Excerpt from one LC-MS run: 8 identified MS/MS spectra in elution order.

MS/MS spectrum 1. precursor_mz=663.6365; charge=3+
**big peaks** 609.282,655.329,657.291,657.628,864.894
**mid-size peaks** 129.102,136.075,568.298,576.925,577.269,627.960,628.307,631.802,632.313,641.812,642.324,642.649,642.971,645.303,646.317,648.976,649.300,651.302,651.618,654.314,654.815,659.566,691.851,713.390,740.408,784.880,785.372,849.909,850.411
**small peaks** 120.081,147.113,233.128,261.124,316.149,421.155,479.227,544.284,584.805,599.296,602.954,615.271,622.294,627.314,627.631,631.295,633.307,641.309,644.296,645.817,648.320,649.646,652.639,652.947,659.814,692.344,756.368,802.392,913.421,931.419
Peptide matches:
- YPC[+57.0215]GESC[+57.0215]PRPPETPVSR (confidence 90%)
Modifications: carbamidomethylation on C3 and carbamidomethylation on C7 | Calculated mass: 1987.8880 Da | Share of listed intensity explained: 37% | Order not shown by the fragments: S6-R17
Fragment matches:
  691.851 y12^2
  756.368 y13^2
  784.880 y14^2
  864.894 y15^2
  913.421 y16^2
  609.282 y16^3
  261.124 b2
  421.155 b3
  233.128 a2
  657.628 p-H2O^3
  136.075 imm Y

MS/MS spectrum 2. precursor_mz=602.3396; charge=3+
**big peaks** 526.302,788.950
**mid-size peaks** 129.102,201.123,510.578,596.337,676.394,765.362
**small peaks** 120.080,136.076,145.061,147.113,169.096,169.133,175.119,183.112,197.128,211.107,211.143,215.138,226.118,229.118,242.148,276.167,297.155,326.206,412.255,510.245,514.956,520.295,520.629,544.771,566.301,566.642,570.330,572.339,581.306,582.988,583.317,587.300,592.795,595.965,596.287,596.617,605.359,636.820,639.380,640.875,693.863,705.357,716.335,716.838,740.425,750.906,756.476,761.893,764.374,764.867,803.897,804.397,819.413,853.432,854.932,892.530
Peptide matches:
- EVPQAASKTHGLLQAVR (confidence 90%)
Modifications: none | Calculated mass: 1803.9955 Da | Share of listed intensity explained: 57% | Order not shown by the fragments: E1-V2, S7-H10, G11-V16
Fragment matches:
  175.119 y1
  756.476 y7
  605.359 y11^2
  640.875 y12^2
  676.394 y13^2
  740.425 y14^2
  788.950 y15^2
  526.302 y15^3
  229.118 b2
  211.107 b2-H2O
  201.123 a2
  596.337 p-H2O^3
  297.155 internal PQA
  412.255 internal GLLQ
  583.317 internal PQAASK

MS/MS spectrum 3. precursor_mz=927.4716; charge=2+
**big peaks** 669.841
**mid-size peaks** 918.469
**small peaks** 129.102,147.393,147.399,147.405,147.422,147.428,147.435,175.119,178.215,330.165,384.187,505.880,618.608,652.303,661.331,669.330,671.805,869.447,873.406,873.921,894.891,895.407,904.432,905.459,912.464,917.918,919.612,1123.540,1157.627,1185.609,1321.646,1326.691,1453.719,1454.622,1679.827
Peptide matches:
- SVTLDPSRESIPGNPER (confidence 90%)
Modifications: none | Calculated mass: 1852.9279 Da | Share of listed intensity explained: 78% | Order not shown by the fragments: S1-D5, P6-E9, S10-I11, P12-N14, P15-E16
Fragment matches:
  175.119 y1
  669.330 y6
  869.447 y8
  669.841 y12^2
  1185.609 b11
  1453.719 b14
  1679.827 b16
  384.187 y3-NH3
  652.303 y6-NH3
  1321.646 y12-NH3
  918.469 p-H2O^2
  330.165 internal TLD

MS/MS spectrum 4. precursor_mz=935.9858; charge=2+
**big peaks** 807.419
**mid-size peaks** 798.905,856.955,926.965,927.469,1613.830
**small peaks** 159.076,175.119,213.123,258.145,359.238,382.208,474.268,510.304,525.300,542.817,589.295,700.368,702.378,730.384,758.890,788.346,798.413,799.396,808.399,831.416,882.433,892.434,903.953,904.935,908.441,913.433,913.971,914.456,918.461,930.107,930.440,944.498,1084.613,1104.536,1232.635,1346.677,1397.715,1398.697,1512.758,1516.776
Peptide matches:
- SAVPGLNKC[+57.0215]LELDDAIR (confidence 99%)
Modifications: carbamidomethylation on C9 | Calculated mass: 1869.9618 Da | Share of listed intensity explained: 79% | Order not shown by the fragments: S1-A2, A15-I16
Fragment matches:
  175.119 y1
  359.238 y3
  474.268 y4
  589.295 y5
  702.378 y6
  831.416 y7
  944.498 y8
  1104.536 y9
  1232.635 y10
  1346.677 y11
  730.384 y12^2
  1516.776 y13
  758.890 y13^2
  1613.830 y14
  807.419 y14^2
  856.955 y15^2
  159.076 b2
  258.145 b3
  525.300 b6
  927.469 b9
  1397.715 b13
  1512.758 b14
  798.413 y14-H2O^2
  798.905 y14-NH3^2
  382.208 internal PGLN
  510.304 internal PGLNK

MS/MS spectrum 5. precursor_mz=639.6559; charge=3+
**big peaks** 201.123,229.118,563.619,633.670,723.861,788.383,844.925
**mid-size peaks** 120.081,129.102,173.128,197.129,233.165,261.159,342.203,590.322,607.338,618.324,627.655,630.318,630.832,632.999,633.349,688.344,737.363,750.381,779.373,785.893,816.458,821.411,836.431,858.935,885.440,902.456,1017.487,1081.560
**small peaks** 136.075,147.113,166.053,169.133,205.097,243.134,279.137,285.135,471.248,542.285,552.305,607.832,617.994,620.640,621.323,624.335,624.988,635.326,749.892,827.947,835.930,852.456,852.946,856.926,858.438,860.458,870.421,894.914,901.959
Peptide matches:
- DIIEAVNHIADC[+57.0215]SGKFK (confidence 90%)
Modifications: carbamidomethylation on C12 | Calculated mass: 1915.9462 Da | Share of listed intensity explained: 55% | Order not shown by the fragments: D1-I2, V6-F16
Fragment matches:
  147.113 y1
  688.344 y12^2
  723.861 y13^2
  788.383 y14^2
  844.925 y15^2
  563.619 y15^3
  229.118 b2
  342.203 b3
  471.248 b4
  542.285 b5
  129.102 y1-H2O
  779.373 y14-H2O^2
  201.123 a2
  243.134 internal IE
  120.081 imm F

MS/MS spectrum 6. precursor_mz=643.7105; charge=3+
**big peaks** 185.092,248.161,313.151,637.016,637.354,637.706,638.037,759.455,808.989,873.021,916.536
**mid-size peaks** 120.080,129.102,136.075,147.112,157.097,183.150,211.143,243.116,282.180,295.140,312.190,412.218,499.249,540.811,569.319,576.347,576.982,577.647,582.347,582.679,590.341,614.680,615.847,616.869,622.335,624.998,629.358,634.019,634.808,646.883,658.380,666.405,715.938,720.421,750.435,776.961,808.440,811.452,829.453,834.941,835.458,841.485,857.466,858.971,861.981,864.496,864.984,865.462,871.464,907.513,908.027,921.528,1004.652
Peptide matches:
- PSQVSVVIRNVLFLETK (confidence 99%)
Modifications: none | Calculated mass: 1928.1095 Da | Share of listed intensity explained: 75% | Order not shown by the fragments: I8-N10
Fragment matches:
  147.112 y1
  248.161 y2
  637.354 y5
  750.435 y6
  616.869 y10^2
  666.405 y11^2
  715.938 y12^2
  759.455 y13^2
  808.989 y14^2
  873.021 y15^2
  582.347 y15^3
  916.536 y16^2
  185.092 b2
  313.151 b3
  412.218 b4
  499.249 b5
  540.811 b10^2
  590.341 b11^2
  646.883 b12^2
  720.421 b13^2
  776.961 b14^2
  841.485 b15^2
  129.102 y1-H2O
  864.496 y15-NH3^2
  908.027 y16-NH3^2
  295.140 b3-H2O
  157.097 a2
  637.706 p-H2O^3
  638.037 p-NH3^3
  120.080 imm F
  582.679 y15^3 isotope

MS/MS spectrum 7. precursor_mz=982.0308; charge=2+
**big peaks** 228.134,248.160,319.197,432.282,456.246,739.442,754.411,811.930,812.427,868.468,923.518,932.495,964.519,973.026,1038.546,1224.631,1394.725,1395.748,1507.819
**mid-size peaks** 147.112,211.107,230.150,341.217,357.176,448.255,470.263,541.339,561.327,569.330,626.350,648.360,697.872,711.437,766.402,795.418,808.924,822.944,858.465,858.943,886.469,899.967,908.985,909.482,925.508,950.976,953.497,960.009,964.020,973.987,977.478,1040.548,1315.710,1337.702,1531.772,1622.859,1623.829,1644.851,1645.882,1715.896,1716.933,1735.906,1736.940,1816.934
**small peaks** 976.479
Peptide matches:
- VQLDLGLWDKFSELATK (confidence 99%)
Modifications: none | Calculated mass: 1962.0462 Da | Share of listed intensity explained: 83% | Order not shown by the fragments: none
Fragment matches:
  147.112 y1
  248.160 y2
  319.197 y3
  432.282 y4
  561.327 y5
  648.360 y6
  795.418 y7
  923.518 y8
  1038.546 y9
  1224.631 y10
  1337.702 y11
  1394.725 y12
  697.872 y12^2
  1507.819 y13
  754.411 y13^2
  1622.859 y14
  811.930 y14^2
  1735.906 y15
  868.468 y15^2
  932.495 y16^2
  228.134 b2
  341.217 b3
  456.246 b4
  569.330 b5
  626.350 b6
  739.442 b7
  925.508 b8
  1040.548 b9
  1315.710 b11
  1531.772 b13
  766.402 b13^2
  1644.851 b14
  822.944 b14^2
  1715.896 b15
  858.465 b15^2
  1816.934 b16
  908.985 b16^2
  230.150 y2-H2O
  211.107 b2-NH3
  899.967 b16-H2O^2
  711.437 a7
  973.026 p-H2O^2
  357.176 internal QLD
  470.263 internal QLDL
  812.427 y14^2 isotope
  909.482 b16^2 isotope

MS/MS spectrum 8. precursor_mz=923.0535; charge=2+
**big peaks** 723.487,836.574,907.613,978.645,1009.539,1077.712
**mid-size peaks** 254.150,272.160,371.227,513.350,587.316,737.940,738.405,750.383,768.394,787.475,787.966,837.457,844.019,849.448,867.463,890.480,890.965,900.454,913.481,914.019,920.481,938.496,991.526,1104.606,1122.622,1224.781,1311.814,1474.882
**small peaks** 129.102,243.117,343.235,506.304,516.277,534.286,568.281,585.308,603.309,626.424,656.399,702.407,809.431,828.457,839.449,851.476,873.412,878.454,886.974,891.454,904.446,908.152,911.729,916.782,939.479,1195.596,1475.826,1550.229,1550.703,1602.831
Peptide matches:
- ASIVYSFVAAIPLPRLK (confidence 99%)
Modifications: none | Calculated mass: 1844.0924 Da | Share of listed intensity explained: 75% | Order not shown by the fragments: A1-S2, P14-K17
Fragment matches:
  513.350 y4
  626.424 y5
  723.487 y6
  836.574 y7
  907.613 y8
  978.645 y9
  1077.712 y10
  1224.781 y11
  1311.814 y12
  656.399 y12^2
  1474.882 y13
  737.940 y13^2
  787.475 y14^2
  844.019 y15^2
  272.160 b3
  371.227 b4
  534.286 b5
  768.394 b7
  867.463 b8
  938.496 b9
  1009.539 b10
  1122.622 b11
  129.102 y1-H2O
  254.150 b3-H2O
  516.277 b5-H2O
  603.309 b6-H2O
  750.383 b7-H2O
  849.448 b8-H2O
  920.481 b9-H2O
  991.526 b10-H2O
  1104.606 b11-H2O
  343.235 a4

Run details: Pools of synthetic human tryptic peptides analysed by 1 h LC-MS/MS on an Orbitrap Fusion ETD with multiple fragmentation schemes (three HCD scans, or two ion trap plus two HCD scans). The sample: run type: standard. Note that fragmentation was by HCD. The peptides are synthetic standards.